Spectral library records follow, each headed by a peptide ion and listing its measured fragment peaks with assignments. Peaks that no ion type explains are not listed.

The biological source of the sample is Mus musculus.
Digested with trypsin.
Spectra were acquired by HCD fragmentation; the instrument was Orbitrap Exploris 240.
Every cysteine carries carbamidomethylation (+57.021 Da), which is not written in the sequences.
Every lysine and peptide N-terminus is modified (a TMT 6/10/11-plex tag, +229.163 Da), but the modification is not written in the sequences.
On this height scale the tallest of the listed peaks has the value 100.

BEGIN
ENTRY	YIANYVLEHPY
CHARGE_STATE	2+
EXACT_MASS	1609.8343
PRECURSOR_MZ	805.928
"Peak m/z","Relative intensity","label"
"1195.664","21","b(8)"
"1066.618","17","b(7)"
"953.535","35","b(6)"
"854.467","44","b(5)"
"826.471","9","a(5)"
"691.403","33","b(4)"
"577.360","13","b(3)"
"506.323","12","b(2)"
"398.182","6","y(3)-H2O"
"393.240","10","b(1)"
"279.134","24","y(2)"
"230.169","50","cleaved tag"
"136.076","80","imm Y"
"110.071","100","imm H"
END
ID confidence: secure, 99%

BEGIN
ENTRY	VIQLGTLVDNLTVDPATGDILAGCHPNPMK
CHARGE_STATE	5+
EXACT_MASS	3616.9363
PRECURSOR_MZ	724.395
"Peak m/z","Relative intensity","label"
"1053.686","10","b(8)"
"954.608","17","b(7)"
"841.531","26","b(6)"
"823.525","26","b(6)-H2O"
"819.917","16","y(13)(2+)"
"815.463","63","y(5)"
"740.487","16","b(5)"
"733.895","9","y(11)(2+)"
"718.411","10","y(4)"
"683.465","14","b(4)"
"677.350","40","y(10)(2+)"
"620.809","36","y(9)(2+)"
"604.368","41","y(3)"
"585.293","16","y(8)(2+)"
"570.382","31","b(3)"
"442.323","13","b(2)"
"442.192","11","PATGD internal"
"426.156","7","AGCH internal"
"376.275","100","y(1)"
"284.123","7","DPA internal"
"274.103","8","TGD internal"
"230.169","22","cleaved tag"
"230.077","14","DN internal"
"215.138","7","TL internal"
"169.097","10","PA internal"
"110.071","36","imm H"
END
ID confidence: secure, 99%

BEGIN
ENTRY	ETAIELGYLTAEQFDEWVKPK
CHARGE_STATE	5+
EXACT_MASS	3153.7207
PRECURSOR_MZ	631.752
"Peak m/z","Relative intensity","label"
"918.009","3","y(11)(2+)"
"882.492","3","y(10)(2+)"
"773.423","20","b(5)"
"754.439","7","y(8)(2+)+i"
"753.938","6","y(8)(2+)"
"680.405","9","y(7)(2+)"
"644.381","11","b(4)"
"622.891","9","y(6)(2+)"
"613.886","3","y(6)-H2O(2+)"
"558.370","9","y(5)(2+)"
"531.297","13","b(3)"
"473.328","16","y(2)"
"465.330","10","y(4)(2+)"
"415.796","9","y(3)(2+)"
"376.275","5","y(1)"
"230.169","8","cleaved tag"
"159.091","6","imm W"
"136.075","100","imm Y"
"120.080","8","imm F"
END
ID confidence: secure, 99%

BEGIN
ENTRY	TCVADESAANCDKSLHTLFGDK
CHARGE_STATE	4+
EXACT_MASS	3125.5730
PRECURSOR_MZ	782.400
"Peak m/z","Relative intensity","label"
"1523.631","11","b(12)"
"1248.572","5","b(10)"
"1134.531","11","b(9)"
"1063.494","20","b(8)"
"1046.582","11","y(7)"
"1041.005","31","b(15)(2+)"
"1031.999","10","b(15)-H2O(2+)"
"997.034","10","y(13)(2+)"
"992.454","19","b(7)"
"984.465","36","b(14)(2+)"
"974.445","18","b(7)-H2O"
"940.946","10","b(13)(2+)"
"940.011","5","y(12)(2+)"
"909.524","41","y(6)"
"905.424","29","b(6)"
"859.993","4","y(11)(2+)"
"808.476","54","y(5)"
"802.482","6","y(10)(2+)"
"778.396","23","precursor-NH3(4+)+i"
"778.147","19","precursor-NH3(4+)"
"777.897","12","precursor-H2O(4+)"
"776.381","52","b(5)"
"773.708","13","b(17)(3+)"
"758.373","9","b(5)-H2O"
"740.025","17","b(16)(3+)"
"695.392","100","y(4)"
"661.354","30","b(4)"
"590.317","26","b(3)"
"562.322","5","a(3)"
"548.324","66","y(3)"
"523.795","8","y(7)(2+)"
"514.790","10","y(7)-H2O(2+)"
"491.302","10","y(2)"
"491.249","15","b(2)"
"376.275","47","y(1)"
"331.217","7","b(1)"
"245.077","7","DE internal"
"239.114","9","HT internal"
"230.170","36","cleaved tag"
"187.071","4","AD internal"
"120.081","5","imm F"
"110.071","79","imm H"
END
ID confidence: secure, 99%